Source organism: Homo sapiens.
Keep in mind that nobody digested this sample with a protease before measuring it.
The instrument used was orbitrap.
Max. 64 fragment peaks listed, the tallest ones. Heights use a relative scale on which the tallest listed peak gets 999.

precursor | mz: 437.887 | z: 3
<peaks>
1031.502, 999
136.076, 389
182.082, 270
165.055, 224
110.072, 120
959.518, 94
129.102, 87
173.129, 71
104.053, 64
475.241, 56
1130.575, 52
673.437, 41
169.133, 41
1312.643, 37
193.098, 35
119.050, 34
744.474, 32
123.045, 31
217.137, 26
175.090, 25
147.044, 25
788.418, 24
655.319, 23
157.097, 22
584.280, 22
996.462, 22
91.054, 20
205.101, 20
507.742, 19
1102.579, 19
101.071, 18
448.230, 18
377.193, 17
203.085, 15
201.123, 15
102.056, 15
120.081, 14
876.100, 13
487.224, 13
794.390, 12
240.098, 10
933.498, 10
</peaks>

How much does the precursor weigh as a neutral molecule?
With 1.00728 as the proton mass, (m/z − 1.00728) × 3 = 1310.639 Da.

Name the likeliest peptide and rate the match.
* GYRAPSRQDVY, very high, 99%

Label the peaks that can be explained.
b9 = 1031.502, Y immonium = 136.076, y1 = 182.082, b10 = 1130.575, a2 = 193.098, b7 = 788.418, int(PSRQD) = 584.280, b9-17(2+) = 507.742, a10 = 1102.579, Q immonium = 101.071, b4 = 448.230, b3 = 377.193, int(SRQD) = 487.224

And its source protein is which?
Catenin delta-1 (CTNND1, O60716), residues 247 to 257.

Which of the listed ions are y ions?
y1.

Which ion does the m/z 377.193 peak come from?
mz=377.193; ion=b3; description=the first 3 residues (GYR), charge 1+

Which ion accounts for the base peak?
m/z 1031.502 is labelled b9, which refers to the first 9 residues (GYRAPSRQD), charge 1+.